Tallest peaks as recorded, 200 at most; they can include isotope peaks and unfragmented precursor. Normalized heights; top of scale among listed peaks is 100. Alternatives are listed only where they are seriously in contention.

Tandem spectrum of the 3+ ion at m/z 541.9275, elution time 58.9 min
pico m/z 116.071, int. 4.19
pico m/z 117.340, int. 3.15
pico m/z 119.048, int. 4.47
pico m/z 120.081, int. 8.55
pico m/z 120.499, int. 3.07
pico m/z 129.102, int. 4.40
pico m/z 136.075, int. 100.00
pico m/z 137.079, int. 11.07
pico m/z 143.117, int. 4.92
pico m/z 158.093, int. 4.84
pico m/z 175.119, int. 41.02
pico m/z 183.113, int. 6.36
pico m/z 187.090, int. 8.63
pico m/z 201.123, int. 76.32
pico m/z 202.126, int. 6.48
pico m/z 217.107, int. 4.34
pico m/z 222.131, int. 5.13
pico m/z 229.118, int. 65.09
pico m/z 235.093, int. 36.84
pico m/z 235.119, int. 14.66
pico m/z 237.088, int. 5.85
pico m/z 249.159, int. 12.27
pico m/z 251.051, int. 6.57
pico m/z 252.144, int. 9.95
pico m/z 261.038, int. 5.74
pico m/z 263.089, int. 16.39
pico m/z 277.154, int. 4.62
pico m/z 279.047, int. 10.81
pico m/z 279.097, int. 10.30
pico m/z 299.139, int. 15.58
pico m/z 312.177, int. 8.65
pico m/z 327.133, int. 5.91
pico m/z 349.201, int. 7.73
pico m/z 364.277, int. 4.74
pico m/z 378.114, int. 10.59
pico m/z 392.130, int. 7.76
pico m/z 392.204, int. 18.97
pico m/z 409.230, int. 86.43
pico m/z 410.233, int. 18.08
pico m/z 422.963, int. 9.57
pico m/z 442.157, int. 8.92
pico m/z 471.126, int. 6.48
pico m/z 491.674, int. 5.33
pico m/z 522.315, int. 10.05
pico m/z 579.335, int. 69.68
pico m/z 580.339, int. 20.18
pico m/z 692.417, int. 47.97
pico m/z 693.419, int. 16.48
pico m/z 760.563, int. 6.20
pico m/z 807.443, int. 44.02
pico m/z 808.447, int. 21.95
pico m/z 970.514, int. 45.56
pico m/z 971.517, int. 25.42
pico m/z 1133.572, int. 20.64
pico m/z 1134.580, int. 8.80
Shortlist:
* VEC[Methylthio]LYYDLGLPHR	firm
Modifications: methylthio (MMTS) blocking on C3 | Elemental formula: C73H110N18O20S2 | Calculated mass: 1622.7585 Da | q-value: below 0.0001 | Protein's organism: Diaphorina citri | Observed mass: 1622.761 Da
Fragment ions: 136.08 imm(Y); 409.23 y3; 201.12 a2; 579.34 y5; 229.12 b2; 692.42 y6; 970.51 y8; 807.44 y7; 175.12 y1; 235.09 internal C[Methylthio]L-CO; 971.52 y8 M+1; 808.45 y7 M+1; 1133.57 y9; 580.34 y5 M+1; 392.20 y3-NH3; 410.23 y3 M+1; 693.42 y6 M+1; 263.09 internal C[Methylthio]L; 299.14 internal YY-CO; 235.12 internal PH; 249.16 internal LY-CO; 137.08 imm(Y) M+1; 279.05 internal EC[Methylthio]; 378.11 b3; 279.10 internal YD; 522.32 y4; 442.16 internal YYD; 1134.58 y9 M+1; 312.18 y2; 392.13 internal EC[Methylthio]L; 251.05 internal EC[Methylthio]-CO; 202.13 a2 M+1; 327.13 internal YY; 261.04 internal EC[Methylthio]-H2O; 158.09 y1-NH3; 277.15 internal LY

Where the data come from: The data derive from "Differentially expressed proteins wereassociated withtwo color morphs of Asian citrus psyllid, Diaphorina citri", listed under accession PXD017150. Sample source (organism): Diaphorina citri. Enzymatic digestion was performed using trypsin. Data were collected on Q Exactive.